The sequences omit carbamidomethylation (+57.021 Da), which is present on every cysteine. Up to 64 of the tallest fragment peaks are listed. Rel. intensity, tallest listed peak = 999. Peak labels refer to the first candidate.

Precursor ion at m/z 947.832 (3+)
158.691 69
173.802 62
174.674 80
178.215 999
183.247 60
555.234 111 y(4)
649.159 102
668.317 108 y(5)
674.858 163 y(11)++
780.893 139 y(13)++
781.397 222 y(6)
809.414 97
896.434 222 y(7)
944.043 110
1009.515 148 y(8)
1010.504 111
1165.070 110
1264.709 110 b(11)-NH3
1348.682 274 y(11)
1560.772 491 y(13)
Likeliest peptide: QLIAGK[GG]LQESVPDPELIDLIYCGR
P(correct): 90%
Mods: a diglycine remnant of ubiquitin on K6 | Molecular formula: C125H205N33O40S | Monoisotopic mass: 2840.4742 Da | Explained intensity: 52% | Cleavages seen: 7 of 23 | Protein: Ubiquitin-like protein 7 (UBL7, Q96S82) | Taxon: Homo sapiens | Measured neutral mass: 2840.474 Da | Order not fixed by the main ion series: Q1-V11, P12-D13, P14-L16, Y21-R24

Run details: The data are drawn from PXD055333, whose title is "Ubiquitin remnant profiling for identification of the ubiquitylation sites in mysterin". Species sampled: Homo sapiens. Conditions of this sample: strain: HEK293T; material: cells; genotype: mysterin RING finger mutant (H4014N) overexpression; extract: K-ε-GG ubiquitin remnant peptide enrichment. Protein cleavage by trypsin. The measurements used Orbitrap Fusion Lumos as the mass spectrometer and HCD for fragmentation.